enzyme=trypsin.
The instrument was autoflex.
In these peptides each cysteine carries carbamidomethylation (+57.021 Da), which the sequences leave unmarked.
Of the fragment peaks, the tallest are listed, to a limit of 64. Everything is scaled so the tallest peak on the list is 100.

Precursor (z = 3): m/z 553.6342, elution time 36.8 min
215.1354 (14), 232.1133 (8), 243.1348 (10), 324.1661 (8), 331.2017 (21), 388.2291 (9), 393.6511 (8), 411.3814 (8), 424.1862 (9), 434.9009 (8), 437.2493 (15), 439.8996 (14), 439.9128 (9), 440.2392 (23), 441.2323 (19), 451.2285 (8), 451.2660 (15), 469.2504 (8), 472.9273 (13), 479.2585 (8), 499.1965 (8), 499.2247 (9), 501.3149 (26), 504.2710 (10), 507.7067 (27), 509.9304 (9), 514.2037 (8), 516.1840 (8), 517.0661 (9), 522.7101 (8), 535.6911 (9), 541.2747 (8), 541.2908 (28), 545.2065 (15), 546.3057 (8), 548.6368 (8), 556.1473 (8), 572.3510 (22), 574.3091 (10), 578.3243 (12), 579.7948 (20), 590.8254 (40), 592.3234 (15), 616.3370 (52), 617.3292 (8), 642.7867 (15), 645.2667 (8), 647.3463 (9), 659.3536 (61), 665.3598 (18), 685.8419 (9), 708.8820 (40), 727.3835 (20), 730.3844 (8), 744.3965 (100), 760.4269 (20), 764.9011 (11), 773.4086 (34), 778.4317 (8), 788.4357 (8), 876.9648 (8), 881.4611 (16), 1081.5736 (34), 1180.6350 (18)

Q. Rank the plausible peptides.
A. LEVHVSLHQDLVNR
Assignment confidence: 0.99

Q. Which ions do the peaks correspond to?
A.
388.2291 y3
501.3149 y4
616.3370 y5
744.3965 y6
881.4611 y7
441.2323 y7 2+
1081.5736 y9
541.2908 y9 2+
1180.6350 y10
590.8254 y10 2+
659.3536 y11 2+
708.8820 y12 2+
472.9273 y12 3+
773.4086 y13 2+
243.1348 b2
479.2585 b4
578.3243 b5
665.3598 b6
778.4317 b7
579.7948 b10 2+
727.3835 y6-NH3
764.9011 y13-NH3 2+
647.3463 b6-H2O
760.4269 b7-H2O
215.1354 a2
451.2660 a4
324.1661 int HVS
437.2493 int HVSL